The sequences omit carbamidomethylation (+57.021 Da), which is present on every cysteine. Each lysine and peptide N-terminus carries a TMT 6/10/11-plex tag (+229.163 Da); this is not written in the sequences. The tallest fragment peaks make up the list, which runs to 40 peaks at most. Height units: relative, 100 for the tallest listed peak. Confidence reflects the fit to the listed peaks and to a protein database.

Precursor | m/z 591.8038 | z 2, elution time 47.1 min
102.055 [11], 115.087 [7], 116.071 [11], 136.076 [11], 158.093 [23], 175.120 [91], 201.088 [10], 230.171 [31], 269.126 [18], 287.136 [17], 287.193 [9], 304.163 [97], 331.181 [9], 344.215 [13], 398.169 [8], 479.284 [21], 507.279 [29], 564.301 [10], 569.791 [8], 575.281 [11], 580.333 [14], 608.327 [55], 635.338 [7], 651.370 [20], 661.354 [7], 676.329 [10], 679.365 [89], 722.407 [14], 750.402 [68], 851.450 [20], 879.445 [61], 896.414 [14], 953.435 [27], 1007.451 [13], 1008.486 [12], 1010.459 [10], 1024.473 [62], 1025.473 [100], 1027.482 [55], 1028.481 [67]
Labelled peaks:
mz,ion
102.055,imm E
136.076,imm Y
158.093,y1-NH3
175.120,y1
201.088,int. AE
230.171,whole tag
287.136,y2-NH3
287.193,b1
304.163,y2
344.215,b2
479.284,a3
507.279,b3
575.281,y5
580.333,a4
608.327,b4
651.370,a5
661.354,b5-H2O
676.329,y6
679.365,b5
722.407,a6
750.402,b6
851.450,a7
879.445,b7
896.414,y8
1008.486,b8
Best hit: GGYTAAEER
Match probability: 99%
Modified residues: only the fixed ones; Formula: C47[13C]4H80N13[15N]O18; Theoretical neutral mass: 1181.5880 Da; Precursor error: +4.3 ppm; Intensity explained: 65%; Protein: Methyl-accepting chemotaxis sensory transducer (Dhaf_4636, B8FXN6); Residues whose order the peaks leave open: none

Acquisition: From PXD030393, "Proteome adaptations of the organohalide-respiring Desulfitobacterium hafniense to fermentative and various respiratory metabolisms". The analysed material came from Desulfitobacterium hafniense DCB-2. Conditions of this sample: strain: DCB-2; material: cells; extract: OFF-Gel peptide fraction; fraction: 02. Peptides were produced with trypsin as the protease. MS2 spectra: HCD, acquired on Orbitrap Fusion Lumos.